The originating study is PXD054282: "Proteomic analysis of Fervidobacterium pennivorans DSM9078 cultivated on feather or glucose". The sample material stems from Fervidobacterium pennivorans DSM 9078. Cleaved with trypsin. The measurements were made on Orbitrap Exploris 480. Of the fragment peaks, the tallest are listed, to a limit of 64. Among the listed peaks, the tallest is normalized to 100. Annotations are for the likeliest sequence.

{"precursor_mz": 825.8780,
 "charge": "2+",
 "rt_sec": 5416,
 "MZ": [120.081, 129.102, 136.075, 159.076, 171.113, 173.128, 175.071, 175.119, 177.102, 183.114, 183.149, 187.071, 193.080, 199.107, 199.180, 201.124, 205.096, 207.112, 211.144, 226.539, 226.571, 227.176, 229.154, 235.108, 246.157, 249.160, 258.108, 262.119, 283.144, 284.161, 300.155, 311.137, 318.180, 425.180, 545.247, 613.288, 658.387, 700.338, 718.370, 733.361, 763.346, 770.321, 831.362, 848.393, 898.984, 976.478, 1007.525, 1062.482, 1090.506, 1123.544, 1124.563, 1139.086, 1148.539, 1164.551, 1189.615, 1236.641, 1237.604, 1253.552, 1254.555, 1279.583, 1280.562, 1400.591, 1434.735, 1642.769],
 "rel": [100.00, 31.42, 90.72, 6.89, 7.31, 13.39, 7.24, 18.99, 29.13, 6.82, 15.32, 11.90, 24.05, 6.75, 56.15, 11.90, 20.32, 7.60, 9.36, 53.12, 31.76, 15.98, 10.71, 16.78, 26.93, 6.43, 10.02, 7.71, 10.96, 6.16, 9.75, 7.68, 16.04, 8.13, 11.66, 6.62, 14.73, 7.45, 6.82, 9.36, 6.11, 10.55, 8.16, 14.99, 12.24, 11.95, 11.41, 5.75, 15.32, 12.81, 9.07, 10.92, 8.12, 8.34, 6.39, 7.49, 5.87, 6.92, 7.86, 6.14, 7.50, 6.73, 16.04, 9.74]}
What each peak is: immonium F at 120.08; immonium Y at 136.08; y2-H2O at 175.07; a2 at 177.10; y2 at 193.08; b2 at 205.10; b3 at 318.18; NFY internal at 425.18; b9 at 1148.54
Peptide call: GFIYDYKNFYFSS - 45%; alternatively anything else - 55%
Precursor neutral mass: 1649.741 Da